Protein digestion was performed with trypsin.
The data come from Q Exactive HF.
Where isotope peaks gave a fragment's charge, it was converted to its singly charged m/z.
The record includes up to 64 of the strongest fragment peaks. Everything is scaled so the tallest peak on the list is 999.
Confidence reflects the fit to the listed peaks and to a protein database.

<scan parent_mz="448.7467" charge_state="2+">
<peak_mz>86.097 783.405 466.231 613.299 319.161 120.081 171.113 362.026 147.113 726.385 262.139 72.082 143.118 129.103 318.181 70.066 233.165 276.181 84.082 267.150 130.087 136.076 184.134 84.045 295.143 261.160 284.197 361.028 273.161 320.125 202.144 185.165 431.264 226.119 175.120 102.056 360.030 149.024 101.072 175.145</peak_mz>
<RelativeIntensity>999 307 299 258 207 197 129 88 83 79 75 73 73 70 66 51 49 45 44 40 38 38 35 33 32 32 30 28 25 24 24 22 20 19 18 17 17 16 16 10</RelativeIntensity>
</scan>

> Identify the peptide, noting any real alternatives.
LGLFFGDK
Confidence: 99%

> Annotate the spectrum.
{"147.113": "y1", "262.139": "y2", "319.161": "y3", "466.231": "y4", "613.299": "y5", "726.385": "y6", "783.405": "y7", "171.113": "b2", "284.197": "b3", "431.264": "b4", "129.103": "y1-H2O", "130.087": "y1-NH3", "143.118": "a2", "233.165": "int LF-CO", "261.160": "int LF", "267.150": "int FF-CO", "295.143": "int FF", "318.181": "int GLF", "320.125": "int FGD", "84.082": "imm. K-NH3", "86.097": "imm. L/I", "120.081": "imm. F"}

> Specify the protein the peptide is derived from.
PCI domain-containing protein (SMACR_06143, A0A8S8ZEF2), residues 185 to 192.

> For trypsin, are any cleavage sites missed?
None.

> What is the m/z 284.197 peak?
m/z 284.197: b3, the first 3 residues (LGL), charge 1+.